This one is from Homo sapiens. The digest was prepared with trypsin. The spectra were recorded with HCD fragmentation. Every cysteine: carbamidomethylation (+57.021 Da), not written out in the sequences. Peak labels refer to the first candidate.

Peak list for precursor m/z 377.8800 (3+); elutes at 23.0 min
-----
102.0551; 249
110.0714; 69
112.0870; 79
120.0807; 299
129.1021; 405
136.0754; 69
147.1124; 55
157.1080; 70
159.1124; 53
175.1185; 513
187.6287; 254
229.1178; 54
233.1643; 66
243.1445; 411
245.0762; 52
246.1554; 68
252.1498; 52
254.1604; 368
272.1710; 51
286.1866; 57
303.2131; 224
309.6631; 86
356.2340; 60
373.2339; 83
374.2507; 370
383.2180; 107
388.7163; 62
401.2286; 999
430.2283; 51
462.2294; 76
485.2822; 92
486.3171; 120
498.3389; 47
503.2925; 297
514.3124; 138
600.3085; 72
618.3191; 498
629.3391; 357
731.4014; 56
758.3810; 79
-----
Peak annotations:
- y1 +R, 175.1185
- y2 +K, 303.2131
- y3 +A, 374.2507
- y3 2+, 187.6287
- y4 +E, 503.2925
- y4 2+, 252.1498
- y5 +D, 618.3191
- y5 2+, 309.6631
- y6 +I, 731.4014
- b2 +RP, 254.1604
- b3 +F, 401.2286
- b4 +I, 514.3124
- b5 +D, 629.3391
- b6 +E, 758.3810
- y1-H2O, 157.1080
- y2-NH3, 286.1866
- y4-H2O, 485.2822
- y4-H2O 2+, 243.1445
- y5-H2O, 600.3085
- b3-H2O, 383.2180
- a3, 373.2339
- a4, 486.3171
- int. ID, 229.1178
- int. DE, 245.0762
- imm(E), 102.0551
- imm(R-NH3), 112.0870
- imm(F), 120.0807
Ranked matches:
1) RPFIDEAKR (prob. 99%)
Mods: none
Calculated mass: 1130.6196 Da
Error: -1.3 ppm
Intensity explained: 84%
Bonds covered: 7 of 8
Measured neutral mass: 1130.618 Da
Residues whose order the peaks leave open: R1-P2